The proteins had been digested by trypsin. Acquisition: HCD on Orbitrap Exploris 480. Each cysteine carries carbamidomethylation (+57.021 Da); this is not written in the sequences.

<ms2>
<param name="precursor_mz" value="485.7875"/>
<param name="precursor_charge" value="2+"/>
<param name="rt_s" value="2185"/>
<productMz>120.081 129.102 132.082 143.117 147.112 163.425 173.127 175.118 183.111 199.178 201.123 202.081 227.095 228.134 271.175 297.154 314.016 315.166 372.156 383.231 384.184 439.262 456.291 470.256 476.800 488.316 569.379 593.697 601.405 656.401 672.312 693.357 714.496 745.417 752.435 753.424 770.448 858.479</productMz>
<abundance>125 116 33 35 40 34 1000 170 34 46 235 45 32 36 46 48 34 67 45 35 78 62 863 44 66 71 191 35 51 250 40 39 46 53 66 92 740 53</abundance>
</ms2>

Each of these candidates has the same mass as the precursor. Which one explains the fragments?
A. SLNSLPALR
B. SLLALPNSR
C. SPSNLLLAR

Option A, SLNSLPALR. Matched b and y ions per candidate: 7 for A, 3 for B and 1 for C.

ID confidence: 0.99
Peak identities: 173.127 = a2, 456.291 = y4, 770.448 = y7, 656.401 = y6, 201.123 = b2, 569.379 = y5, 175.118 = y1, 753.424 = y7-NH3, 384.184 = b4-H2O, 315.166 = b3, 752.435 = y7-H2O, 439.262 = y4-NH3, 297.154 = b3-H2O, 271.175 = y2-NH3, 202.081 = internal NS, 228.134 = internal LN, 183.111 = b2-H2O